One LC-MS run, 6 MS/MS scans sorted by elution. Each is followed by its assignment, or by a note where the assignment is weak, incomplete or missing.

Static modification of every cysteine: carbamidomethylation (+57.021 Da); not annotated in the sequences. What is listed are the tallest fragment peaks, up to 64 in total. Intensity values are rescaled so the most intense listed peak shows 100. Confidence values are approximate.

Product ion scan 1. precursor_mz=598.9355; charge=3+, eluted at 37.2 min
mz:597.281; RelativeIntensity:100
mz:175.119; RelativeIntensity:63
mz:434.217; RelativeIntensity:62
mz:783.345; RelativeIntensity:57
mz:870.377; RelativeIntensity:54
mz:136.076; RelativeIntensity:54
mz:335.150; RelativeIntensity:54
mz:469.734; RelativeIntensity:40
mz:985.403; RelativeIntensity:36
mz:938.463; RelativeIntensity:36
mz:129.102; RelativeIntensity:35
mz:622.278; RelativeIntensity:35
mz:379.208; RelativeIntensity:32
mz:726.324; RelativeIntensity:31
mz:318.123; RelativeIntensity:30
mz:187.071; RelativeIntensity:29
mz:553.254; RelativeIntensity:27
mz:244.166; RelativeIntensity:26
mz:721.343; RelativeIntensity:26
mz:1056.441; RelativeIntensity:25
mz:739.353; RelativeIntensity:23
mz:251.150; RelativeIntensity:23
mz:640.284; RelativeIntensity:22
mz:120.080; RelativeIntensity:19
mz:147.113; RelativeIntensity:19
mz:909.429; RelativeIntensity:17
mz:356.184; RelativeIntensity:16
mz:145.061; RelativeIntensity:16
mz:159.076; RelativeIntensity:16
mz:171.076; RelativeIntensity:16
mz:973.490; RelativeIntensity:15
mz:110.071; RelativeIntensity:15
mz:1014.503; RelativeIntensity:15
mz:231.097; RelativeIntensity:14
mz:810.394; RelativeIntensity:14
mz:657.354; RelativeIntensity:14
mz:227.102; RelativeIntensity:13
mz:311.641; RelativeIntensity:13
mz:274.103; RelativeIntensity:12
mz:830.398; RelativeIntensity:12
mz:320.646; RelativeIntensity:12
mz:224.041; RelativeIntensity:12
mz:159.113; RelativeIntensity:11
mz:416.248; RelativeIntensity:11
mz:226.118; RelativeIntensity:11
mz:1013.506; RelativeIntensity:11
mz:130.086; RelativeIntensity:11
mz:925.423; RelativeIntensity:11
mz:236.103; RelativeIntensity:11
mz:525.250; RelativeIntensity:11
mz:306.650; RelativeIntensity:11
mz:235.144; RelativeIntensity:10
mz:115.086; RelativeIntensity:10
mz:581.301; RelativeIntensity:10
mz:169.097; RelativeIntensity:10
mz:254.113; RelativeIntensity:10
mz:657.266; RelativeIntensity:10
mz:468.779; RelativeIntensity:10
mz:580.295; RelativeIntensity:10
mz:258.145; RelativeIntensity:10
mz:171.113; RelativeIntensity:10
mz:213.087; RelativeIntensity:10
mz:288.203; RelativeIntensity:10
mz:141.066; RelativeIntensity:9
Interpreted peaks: 175.119: y1 +R, 335.150: y2 +C, 434.217: y3 +V, 597.281: y4 +Y, 726.324: y5 +E, 783.345: y6 +G, 870.377: y7 +S, 985.403: y8 +D, 1056.441: y9 +A, 553.254: b4, 640.284: b5 +S, 320.646: b5++, 739.353: b6 +V, 810.394: b7 +A, 925.423: b8 +D, 318.123: y2-NH3, 622.278: b5-H2O, 311.641: b5-H2O++, 721.343: b6-H2O, 129.102: a1, 145.061: SG internal, 159.076: AD-CO internal, 171.113: VA internal, 187.071: AD internal, 258.145: SVA internal, 274.103: ADS internal, 110.071: immonium H, 136.076: immonium Y
Proposed sequence: [+43.0058]-LHQMSVADSGEYVCR
Certainty: 99%
Could also be: none close
Modifications: carbamylation on the N-terminus
Formula: C73H115N23O26S2
Calculated mass: 1793.7825 Da
Precursor mass error: +1.2 ppm
Observed mass: 1793.785 Da

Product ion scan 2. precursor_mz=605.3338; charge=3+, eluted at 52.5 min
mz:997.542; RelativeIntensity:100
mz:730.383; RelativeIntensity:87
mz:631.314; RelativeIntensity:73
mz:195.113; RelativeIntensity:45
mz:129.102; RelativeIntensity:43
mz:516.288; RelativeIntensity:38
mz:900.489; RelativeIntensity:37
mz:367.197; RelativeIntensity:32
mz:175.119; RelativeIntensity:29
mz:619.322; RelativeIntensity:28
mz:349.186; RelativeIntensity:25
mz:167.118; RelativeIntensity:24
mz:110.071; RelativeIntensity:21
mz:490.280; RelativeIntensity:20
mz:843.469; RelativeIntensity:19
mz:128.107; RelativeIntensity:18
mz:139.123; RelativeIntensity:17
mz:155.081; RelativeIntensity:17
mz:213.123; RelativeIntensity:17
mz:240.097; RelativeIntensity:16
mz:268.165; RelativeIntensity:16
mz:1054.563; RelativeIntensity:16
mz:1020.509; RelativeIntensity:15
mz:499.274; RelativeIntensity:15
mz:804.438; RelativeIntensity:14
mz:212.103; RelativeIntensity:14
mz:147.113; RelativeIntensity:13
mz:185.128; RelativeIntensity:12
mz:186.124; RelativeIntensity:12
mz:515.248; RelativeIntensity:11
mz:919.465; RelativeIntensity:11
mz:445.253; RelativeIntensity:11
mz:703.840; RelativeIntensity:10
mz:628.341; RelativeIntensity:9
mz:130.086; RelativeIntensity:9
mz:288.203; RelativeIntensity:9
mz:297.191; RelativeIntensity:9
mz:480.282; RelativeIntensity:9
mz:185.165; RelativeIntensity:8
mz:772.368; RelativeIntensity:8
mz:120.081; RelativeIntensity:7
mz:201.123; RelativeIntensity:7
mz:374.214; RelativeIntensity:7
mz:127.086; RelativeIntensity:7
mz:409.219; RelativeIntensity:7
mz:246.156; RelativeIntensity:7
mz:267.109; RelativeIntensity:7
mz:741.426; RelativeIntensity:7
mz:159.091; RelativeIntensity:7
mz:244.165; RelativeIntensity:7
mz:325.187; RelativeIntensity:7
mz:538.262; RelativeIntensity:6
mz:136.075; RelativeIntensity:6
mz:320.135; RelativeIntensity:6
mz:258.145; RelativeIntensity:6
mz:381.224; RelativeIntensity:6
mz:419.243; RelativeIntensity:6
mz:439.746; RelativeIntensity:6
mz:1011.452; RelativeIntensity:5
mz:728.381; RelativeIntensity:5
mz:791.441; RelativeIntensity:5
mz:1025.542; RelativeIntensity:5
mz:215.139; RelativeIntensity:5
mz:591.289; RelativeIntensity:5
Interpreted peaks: 175.119: y1 +R, 246.156: y2 +A, 374.214: y3 +Q, 445.253: y4 +A, 516.288: y5 +A, 631.314: y6 +D, 730.383: y7 +V, 843.469: y8 +L, 900.489: y9 +G, 997.542: y10 +P, 499.274: y10++, 1054.563: y11 +G, 127.086: GP-CO internal, 155.081: GP internal, 212.103: GPG internal, 215.139: LT internal, 268.165: LGP internal, 325.187: LGPG internal, 120.081: immonium F
Proposed sequence: FLTQ[+0.9840]RLGPGLVDAAQAR
Certainty: 75%
Could also be: FLTQR[+0.9840]LGPGLVDAAQAR, 20%
The peaks do not settle the modification site.
Observed mass: 1812.980 Da

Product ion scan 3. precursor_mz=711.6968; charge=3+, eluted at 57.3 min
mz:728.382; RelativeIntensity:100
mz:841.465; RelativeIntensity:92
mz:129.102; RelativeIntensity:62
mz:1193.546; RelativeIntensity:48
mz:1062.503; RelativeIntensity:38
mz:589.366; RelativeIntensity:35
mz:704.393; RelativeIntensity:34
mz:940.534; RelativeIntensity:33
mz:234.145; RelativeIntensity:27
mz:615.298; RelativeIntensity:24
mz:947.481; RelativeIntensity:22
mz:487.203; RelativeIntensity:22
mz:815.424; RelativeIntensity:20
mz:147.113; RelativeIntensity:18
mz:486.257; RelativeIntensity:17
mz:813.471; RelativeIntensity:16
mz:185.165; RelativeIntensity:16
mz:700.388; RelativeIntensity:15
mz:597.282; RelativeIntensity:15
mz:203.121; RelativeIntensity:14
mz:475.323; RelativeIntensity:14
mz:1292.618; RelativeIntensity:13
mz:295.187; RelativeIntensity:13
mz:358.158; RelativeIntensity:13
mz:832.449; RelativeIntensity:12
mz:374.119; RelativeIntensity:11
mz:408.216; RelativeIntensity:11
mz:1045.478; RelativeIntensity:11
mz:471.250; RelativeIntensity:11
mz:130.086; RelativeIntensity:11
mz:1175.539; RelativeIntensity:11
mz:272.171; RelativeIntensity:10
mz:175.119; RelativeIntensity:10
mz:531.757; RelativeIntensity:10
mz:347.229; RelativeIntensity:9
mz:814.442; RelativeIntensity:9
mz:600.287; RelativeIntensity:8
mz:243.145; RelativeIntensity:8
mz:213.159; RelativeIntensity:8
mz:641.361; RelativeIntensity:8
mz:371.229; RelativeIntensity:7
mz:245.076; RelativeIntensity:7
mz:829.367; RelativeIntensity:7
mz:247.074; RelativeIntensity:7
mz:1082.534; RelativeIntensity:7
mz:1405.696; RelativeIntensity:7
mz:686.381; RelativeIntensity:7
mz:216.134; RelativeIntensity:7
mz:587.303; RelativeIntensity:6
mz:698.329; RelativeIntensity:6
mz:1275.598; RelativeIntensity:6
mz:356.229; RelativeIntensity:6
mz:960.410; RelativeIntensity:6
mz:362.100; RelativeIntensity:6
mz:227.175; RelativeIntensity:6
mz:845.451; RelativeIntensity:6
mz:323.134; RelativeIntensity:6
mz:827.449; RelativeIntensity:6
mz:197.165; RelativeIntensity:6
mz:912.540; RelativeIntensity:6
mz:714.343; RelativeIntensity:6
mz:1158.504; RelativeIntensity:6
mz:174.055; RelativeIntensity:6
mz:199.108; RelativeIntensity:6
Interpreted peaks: 147.113: y1 +K, 234.145: y2 +S, 347.229: y3 +L, 475.323: y4 +K, 589.366: y5 +N, 295.187: y5++, 704.393: y6 +N[+0.9840], 832.449: y7 +Q, 947.481: y8 +D, 1062.503: y9 +D, 531.757: y9++, 1193.546: y10 +M, 597.282: y10++, 1292.618: y11 +V, 1405.696: y12 +L, 371.229: b3 +KLE, 486.257: b4 +D, 615.298: b5 +E, 728.382: b6 +I, 841.465: b7 +L, 940.534: b8 +V, 129.102: y1-H2O, 130.086: y1-NH3, 216.134: y2-H2O, 686.381: y6-H2O, 814.442: y7-H2O, 815.424: y7-NH3, 408.216: y7-NH3++, 1045.478: y9-NH3, 1175.539: y10-H2O, 1275.598: y11-NH3, 587.303: a5, 700.388: a6, 813.471: a7, 912.540: a8, 185.165: LV-CO internal, 213.159: LV internal, 227.175: IL internal, 243.145: NK internal, 245.076: ED internal, 247.074: MD internal, 356.229: NKL internal, 358.158: LED internal, 362.100: MDD internal, 374.119: EDE internal, 487.203: LEDE internal
Proposed sequence: KLEDEILVMDDQN[+0.9840]NKLSK
Certainty: 95%
Could also be: none close
Modifications: deamidation on N13
Formula: C90H153N23O34S
Calculated mass: 2132.0671 Da
Precursor mass error: +0.7 ppm
Observed mass: 2132.069 Da

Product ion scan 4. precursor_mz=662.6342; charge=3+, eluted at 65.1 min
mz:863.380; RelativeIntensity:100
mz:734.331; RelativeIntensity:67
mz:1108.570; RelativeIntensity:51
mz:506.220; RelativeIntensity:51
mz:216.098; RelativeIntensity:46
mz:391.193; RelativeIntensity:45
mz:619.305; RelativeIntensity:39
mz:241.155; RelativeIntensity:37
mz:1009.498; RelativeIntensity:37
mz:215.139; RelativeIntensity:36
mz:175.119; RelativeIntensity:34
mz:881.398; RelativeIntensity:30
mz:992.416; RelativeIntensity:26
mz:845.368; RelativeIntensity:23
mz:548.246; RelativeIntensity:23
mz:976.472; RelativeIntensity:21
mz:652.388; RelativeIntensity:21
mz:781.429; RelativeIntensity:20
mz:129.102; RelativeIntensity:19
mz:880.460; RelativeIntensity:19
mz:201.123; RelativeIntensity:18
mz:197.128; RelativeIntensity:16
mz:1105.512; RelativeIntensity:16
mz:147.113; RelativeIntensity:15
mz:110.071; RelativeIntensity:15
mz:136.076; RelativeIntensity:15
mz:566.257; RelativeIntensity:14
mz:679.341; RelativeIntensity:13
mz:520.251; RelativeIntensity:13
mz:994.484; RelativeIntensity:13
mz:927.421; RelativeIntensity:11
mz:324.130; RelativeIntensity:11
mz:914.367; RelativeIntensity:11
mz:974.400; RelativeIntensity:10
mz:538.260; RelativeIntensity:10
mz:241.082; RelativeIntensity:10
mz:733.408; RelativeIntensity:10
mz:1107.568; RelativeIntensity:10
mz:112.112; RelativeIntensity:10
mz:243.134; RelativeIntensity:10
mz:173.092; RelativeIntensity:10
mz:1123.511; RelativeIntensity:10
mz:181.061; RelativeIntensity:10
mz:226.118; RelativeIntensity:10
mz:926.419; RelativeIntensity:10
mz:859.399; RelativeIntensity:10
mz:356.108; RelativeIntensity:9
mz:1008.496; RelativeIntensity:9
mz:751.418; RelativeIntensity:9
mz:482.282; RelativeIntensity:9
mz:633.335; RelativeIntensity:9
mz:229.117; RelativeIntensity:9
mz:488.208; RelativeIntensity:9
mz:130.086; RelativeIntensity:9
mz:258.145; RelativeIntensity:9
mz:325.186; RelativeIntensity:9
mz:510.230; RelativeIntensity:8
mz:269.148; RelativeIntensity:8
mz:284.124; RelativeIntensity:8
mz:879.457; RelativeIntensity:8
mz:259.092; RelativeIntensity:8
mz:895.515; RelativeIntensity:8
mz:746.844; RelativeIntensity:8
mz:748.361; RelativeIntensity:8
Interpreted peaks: 175.119: y1 +R, 391.193: y3 +SE, 506.220: y4 +D, 619.305: y5 +L, 734.331: y6 +D, 863.380: y7 +E, 992.416: y8 +Q[+0.9840], 243.134: b2 +EL, 566.257: b5 +EGH, 679.341: b6 +I, 881.398: b8 +SD, 994.484: b9 +L, 488.208: y4-H2O, 845.368: y7-H2O, 974.400: y8-H2O, 548.246: b5-H2O, 748.361: b7-H2O, 976.472: b9-H2O, 215.139: a2, 538.260: a5, 201.123: IS internal, 229.117: DL internal, 241.082: Q[+0.9840]E-H2O internal, 259.092: Q[+0.9840]E internal, 324.130: EGH internal, 110.071: immonium H
Proposed sequence: ELEGHISDLQ[+0.9840]EDLDSER
Certainty: 99%
Could also be: none close
Modifications: deamidation on Q10
Formula: C81H128N22O36
Calculated mass: 1984.8862 Da
Precursor mass error: -2.7 ppm
Observed mass: 1984.881 Da

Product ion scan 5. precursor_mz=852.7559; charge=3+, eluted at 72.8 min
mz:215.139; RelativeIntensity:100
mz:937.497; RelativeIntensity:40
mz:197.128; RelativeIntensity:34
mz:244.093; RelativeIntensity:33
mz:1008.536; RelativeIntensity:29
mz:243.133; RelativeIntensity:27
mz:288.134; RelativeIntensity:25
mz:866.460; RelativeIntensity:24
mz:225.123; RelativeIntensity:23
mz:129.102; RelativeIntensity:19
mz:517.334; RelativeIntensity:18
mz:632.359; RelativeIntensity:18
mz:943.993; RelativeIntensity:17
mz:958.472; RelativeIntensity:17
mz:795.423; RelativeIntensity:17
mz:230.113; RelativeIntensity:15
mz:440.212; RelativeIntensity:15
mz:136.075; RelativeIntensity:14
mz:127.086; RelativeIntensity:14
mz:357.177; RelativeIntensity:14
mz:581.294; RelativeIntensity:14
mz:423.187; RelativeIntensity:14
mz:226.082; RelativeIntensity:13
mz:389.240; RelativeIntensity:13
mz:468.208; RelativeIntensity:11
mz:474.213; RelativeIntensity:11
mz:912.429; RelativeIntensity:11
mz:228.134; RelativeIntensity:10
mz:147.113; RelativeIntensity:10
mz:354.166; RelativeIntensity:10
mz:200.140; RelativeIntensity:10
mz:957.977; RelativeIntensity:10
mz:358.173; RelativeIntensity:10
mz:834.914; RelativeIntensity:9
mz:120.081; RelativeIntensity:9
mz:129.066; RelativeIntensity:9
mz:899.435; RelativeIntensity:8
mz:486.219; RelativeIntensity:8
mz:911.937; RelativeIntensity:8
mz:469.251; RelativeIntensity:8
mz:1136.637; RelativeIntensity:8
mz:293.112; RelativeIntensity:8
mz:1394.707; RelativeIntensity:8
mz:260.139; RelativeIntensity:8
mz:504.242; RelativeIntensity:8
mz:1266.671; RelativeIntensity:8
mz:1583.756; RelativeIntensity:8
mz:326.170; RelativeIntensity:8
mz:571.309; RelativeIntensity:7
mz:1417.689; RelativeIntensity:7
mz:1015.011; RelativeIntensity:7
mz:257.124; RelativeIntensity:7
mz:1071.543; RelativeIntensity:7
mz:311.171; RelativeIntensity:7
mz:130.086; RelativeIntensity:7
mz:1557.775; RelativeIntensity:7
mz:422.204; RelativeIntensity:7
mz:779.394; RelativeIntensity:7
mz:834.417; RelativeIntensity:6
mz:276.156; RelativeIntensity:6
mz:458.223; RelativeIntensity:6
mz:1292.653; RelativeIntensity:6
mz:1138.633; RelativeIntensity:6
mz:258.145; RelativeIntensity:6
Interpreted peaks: 147.113: y1 +K, 276.156: y2 +E, 389.240: y3 +L, 517.334: y4 +K, 632.359: y5 +D, 795.423: y6 +Y, 866.460: y7 +A, 937.497: y8 +A, 469.251: y8++, 1008.536: y9 +A, 1136.637: y10 +K, 1394.707: y12 +EE, 1557.775: y13 +Y, 779.394: y13++, 957.977: y16++ +TQQ, 1071.543: y18++ +NL, 129.102: y1-H2O, 130.086: y1-NH3, 834.417: y14-H2O++, 834.914: y14-NH3++, 258.145: a2, 357.177: IEN internal, 358.173: TQQ internal, 458.223: ENLT internal, 136.075: immonium Y, 958.472: y16++ isotope
Proposed sequence: [+43.0058]-EIENLTQQYEEKAAAYDKLEK
Certainty: 98%
Could also be: none close
Modifications: carbamylation on the N-terminus
Formula: C111H174N28O41
Calculated mass: 2555.2391 Da
Precursor mass error: +2.6 ppm
Observed mass: 2555.246 Da

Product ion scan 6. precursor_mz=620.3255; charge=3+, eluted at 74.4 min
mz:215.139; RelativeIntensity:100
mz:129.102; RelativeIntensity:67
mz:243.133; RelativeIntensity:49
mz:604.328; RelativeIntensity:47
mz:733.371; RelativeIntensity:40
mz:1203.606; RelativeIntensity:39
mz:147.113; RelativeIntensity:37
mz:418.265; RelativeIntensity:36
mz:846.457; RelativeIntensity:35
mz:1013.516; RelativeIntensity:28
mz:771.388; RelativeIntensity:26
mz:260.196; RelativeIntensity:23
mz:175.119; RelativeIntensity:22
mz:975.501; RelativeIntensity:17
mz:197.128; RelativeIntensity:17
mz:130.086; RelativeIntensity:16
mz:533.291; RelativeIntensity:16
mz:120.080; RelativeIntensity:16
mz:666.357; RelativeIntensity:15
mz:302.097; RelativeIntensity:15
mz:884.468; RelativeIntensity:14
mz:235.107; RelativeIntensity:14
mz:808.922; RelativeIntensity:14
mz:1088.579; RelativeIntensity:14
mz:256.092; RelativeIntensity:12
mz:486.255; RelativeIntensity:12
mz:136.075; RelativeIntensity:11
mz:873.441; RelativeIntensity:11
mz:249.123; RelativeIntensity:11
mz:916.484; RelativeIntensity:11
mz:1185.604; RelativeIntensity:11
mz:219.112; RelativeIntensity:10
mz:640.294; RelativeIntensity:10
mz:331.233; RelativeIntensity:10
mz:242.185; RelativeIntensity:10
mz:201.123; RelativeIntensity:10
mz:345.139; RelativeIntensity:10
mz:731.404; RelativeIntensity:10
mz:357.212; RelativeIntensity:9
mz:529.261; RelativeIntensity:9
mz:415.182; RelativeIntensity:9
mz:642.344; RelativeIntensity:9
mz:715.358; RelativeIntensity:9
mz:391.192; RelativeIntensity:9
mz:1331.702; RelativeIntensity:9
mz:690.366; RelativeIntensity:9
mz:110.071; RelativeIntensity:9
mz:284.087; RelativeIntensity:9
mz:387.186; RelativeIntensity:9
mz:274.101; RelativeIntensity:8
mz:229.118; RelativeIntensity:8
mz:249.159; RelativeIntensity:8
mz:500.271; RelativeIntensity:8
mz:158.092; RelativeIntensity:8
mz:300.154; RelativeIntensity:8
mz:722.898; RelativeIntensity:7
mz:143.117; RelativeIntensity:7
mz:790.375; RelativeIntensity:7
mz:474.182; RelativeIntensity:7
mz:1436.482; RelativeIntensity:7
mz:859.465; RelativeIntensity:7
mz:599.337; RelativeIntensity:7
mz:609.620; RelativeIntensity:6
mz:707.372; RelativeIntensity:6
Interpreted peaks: 147.113: y1 +K, 260.196: y2 +I, 331.233: y3 +A, 418.265: y4 +S, 533.291: y5 +D, 604.328: y6 +A, 733.371: y7 +Q[+0.9840], 846.457: y8 +L, 975.501: y9 +E, 1088.579: y10 +L, 1203.606: y11 +D, 1331.702: y12 +K, 666.357: y12++, 722.898: y13++ +L, 808.922: y15++ +GD, 873.441: y16++ +E, 243.133: b2 +LE, 300.154: b3 +G, 415.182: b4 +D, 771.388: b7 +LKD, 884.468: b8 +L, 1013.516: b9 +E, 129.102: y1-H2O, 130.086: y1-NH3, 242.185: y2-H2O, 201.123: y4-NH3++, 715.358: y7-H2O, 1185.604: y11-H2O, 215.139: a2, 387.186: a4, 229.118: DL internal, 256.092: ADS-H2O internal, 274.101: ADS internal, 284.087: EGD-H2O internal, 302.097: EGD internal, 345.139: ADSA internal, 357.212: DLK internal, 486.255: KDLE internal
Proposed sequence: LEGDLKDLELQ[+0.9840]ADSAIK
Certainty: 99%
Could also be: none close
Modifications: deamidation on Q11
Formula: C80H135N19O31
Calculated mass: 1857.9571 Da
Precursor mass error: -1.3 ppm
Observed mass: 1857.955 Da

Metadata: Organism(s): Homo sapiens. Experimental condition: clinical group: histologically normal; time: adult; material: urinary bladder; extract: SDS-PAGE gel protein fractionation; method: gel fractionation, LTQ Orbitrap Elite; fraction: 09. Protease used: trypsin. The experiment used HCD for fragmentation.